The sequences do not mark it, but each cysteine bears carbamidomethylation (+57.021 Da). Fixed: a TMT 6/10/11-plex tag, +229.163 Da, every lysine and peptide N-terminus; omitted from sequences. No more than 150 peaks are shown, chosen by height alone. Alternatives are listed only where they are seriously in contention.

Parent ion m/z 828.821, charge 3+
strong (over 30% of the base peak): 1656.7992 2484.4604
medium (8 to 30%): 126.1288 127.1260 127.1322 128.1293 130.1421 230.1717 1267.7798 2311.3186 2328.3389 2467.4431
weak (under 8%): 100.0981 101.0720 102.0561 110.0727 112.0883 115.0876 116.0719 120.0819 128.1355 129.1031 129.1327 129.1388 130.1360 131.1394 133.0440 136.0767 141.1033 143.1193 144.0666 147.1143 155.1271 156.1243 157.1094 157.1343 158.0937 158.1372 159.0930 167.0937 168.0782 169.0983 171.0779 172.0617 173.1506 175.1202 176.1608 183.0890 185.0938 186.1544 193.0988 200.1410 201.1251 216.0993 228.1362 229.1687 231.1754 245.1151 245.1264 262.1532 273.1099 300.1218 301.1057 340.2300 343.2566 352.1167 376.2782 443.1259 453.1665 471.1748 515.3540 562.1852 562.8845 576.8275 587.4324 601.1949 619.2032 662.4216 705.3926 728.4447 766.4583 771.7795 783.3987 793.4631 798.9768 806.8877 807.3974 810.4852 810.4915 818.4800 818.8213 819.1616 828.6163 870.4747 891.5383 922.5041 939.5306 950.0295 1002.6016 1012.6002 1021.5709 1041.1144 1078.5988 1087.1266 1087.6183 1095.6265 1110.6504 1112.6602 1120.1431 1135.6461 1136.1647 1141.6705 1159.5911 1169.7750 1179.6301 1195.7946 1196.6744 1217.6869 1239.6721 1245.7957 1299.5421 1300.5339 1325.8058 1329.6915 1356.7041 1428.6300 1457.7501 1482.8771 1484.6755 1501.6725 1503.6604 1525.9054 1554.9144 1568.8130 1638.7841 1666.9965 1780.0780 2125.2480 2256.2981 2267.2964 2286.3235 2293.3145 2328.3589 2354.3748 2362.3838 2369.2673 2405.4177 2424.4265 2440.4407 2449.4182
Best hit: KKWDSQAILVSGTVSR and a sodium ion in place of a proton (+21.982 Da), position not fixed by the fragments - 40%
Precursor neutral mass: 2483.441 Da
Fragment ions: Q immonium 101.0720, R-17 immonium 112.0883, reporter 126.1288, reporter 127.1260, reporter 127.1322, reporter 128.1293, reporter 128.1355, reporter 129.1327, reporter 129.1388, reporter 130.1360, reporter 130.1421, reporter 131.1394, y1-18 157.1094, y1-17 158.0937, W immonium 159.0930, y1 175.1202, tag ion 230.1717, tag ion 13C 231.1754, y2-17 245.1264, y2 262.1532, b1 587.4324, y7 705.3926, y8 818.4800, y10 1002.6016, y11-18 1112.6602, y12 1217.6869, b4 1267.7798, b6 1482.8771, b8 1666.9965, b9 1780.0780, b15-17 2293.3145, parent 2484.4604

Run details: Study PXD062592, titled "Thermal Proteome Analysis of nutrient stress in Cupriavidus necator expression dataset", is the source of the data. Derived from Cupriavidus necator H16. Recorded for this sample: strain: H16; material: cells. The digesting enzyme was trypsin. Recorded on Q Exactive. Charge deconvolution was applied to those fragments whose charge was readable.